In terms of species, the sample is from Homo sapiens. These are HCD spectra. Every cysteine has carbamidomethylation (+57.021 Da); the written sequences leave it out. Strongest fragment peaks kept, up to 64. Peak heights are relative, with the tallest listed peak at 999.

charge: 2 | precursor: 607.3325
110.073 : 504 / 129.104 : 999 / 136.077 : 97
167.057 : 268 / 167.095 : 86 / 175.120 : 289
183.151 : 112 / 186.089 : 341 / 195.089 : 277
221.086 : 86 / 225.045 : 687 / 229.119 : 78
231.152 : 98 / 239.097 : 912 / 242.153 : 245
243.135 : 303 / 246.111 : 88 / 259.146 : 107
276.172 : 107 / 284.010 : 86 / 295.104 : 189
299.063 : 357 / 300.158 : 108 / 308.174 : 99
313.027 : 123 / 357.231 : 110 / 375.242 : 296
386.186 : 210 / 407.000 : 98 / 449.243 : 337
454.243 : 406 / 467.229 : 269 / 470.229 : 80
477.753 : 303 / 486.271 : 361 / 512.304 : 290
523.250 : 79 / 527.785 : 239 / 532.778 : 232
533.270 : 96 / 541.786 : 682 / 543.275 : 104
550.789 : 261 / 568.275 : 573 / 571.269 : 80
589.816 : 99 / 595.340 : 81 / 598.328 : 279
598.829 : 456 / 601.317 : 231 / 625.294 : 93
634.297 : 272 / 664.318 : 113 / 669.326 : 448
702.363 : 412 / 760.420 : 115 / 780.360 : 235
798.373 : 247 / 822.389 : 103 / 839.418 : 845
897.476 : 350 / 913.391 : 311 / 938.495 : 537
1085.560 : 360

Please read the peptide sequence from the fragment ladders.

In neutral form, the 2+ precursor at m/z 607.3325 has a mass of 1212.650 Da.

y ions, from the C-terminus, starting at water plus a proton (19.018):
y? 454.243: +435.225 = an open gap
y? 601.317: +147.074 = F
y? 702.363: +101.046 = T
y? 839.418: +137.055 = H
y? 938.495: +99.077 = V
y? 1085.560: +147.065 = F
The last y ion falls 128.10 short of MH+, which corresponds to K

b series read N-terminus first; origin at a proton (1.007):
b2 276.172: +275.165 = tentatively F + K, order unknown
b3 375.242: +99.070 = V
b4 512.304: +137.062 = H
b6 760.420: +248.116 = tentatively F + T, order unknown
b7 897.476: +137.056 = H
From the end of the b ladder to the whole peptide (MH+, less water): 298.17 = an open gap

So far the sequence reads KFVHTFH(298.17 Da), with masses in place of the unread parts.

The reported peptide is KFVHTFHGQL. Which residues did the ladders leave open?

GQL weighs 298.164, for the gap of 298.17.
Whole peptide: calculated 1212.640 Da, measured 1212.650.

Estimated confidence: very strong
Peak annotations: 454.243 is y(4); 601.317 is y(5); 702.363 is y(6); 839.418 is y(7); 938.495 is y(8); 1085.560 is y(9); 543.275 is y(9)²⁺; 276.172 is b(2); 375.242 is b(3); 512.304 is b(4); 760.420 is b(6); 897.476 is b(7); 449.243 is b(7)²⁺; 477.753 is b(8)²⁺; 541.786 is b(9)²⁺; 242.153 is y(2)-H2O; 243.135 is y(2)-NH3; 300.158 is y(3)-NH3; 822.389 is y(7)-NH3; 259.146 is b(2)-NH3; 357.231 is b(3)-H2O; 595.340 is b(5)-H2O; 532.778 is b(9)-H2O²⁺; 533.270 is b(9)-NH3²⁺; 598.328 is prec-H2O²⁺; 598.829 is prec-NH3²⁺; 167.095 is internal HG-CO; 186.089 is internal GQ; 195.089 is internal HG; 386.186 is internal HTF; 110.073 is Imm-H